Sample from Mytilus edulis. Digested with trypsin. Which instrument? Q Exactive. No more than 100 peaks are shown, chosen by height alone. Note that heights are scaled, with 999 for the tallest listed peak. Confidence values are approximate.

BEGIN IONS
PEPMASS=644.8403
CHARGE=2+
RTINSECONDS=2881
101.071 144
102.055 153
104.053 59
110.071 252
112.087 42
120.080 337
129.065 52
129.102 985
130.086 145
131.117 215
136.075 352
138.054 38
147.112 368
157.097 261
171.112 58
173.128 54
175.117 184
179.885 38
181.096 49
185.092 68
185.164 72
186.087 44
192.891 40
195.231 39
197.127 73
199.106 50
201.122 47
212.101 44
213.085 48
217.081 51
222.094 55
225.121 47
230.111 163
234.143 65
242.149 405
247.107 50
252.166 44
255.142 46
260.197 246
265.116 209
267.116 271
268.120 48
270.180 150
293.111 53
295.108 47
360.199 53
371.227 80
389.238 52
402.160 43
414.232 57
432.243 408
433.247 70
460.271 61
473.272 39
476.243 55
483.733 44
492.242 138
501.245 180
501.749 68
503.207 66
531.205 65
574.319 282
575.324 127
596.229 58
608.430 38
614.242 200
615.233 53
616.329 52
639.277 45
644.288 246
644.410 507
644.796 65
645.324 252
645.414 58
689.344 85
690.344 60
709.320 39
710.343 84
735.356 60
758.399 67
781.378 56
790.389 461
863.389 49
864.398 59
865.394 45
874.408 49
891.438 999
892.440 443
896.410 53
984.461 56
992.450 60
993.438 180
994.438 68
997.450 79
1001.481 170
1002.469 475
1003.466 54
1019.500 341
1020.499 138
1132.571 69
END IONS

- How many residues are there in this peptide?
  12 amino acid residues.

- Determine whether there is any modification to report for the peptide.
  No, none.

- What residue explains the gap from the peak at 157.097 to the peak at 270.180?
  The spacing comes out at 113.083. That corresponds to leucine or isoleucine (L/I), residue mass 113.084.

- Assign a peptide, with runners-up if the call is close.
  GVIQTTDNAEIK
Assignment confidence: almost certain
Lower-ranked matches: -

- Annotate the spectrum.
  891.438: y8; 129.102: a2; 1002.469: y9-NH3; 790.389: y7; 892.440: y8 isotope; 242.149: int(IQ); 147.112: y1; 1019.500: y9; 574.319: y5; 157.097: b2; 260.197: y2; 501.245: y9-H2O++; 1001.481: y9-H2O; 230.111: int(QT); 102.055: imm(E); 270.180: b3; 130.086: y1-NH3; 101.071: imm(Q); 1020.499: y9 isotope; 575.324: y5 isotope; 689.344: y6; 371.227: y3-H2O; 1132.571: y10; 501.749: y9-H2O++ isotope; 460.271: y4; 690.344: y6 isotope; 1003.466: y9-NH3 isotope; 616.329: y11++; 389.238: y3; 217.081: int(TD); 874.408: y8-NH3; 186.087: int(NA); 212.101: int(QT-H2O); 252.166: b3-H2O; 402.160: int(TDNA)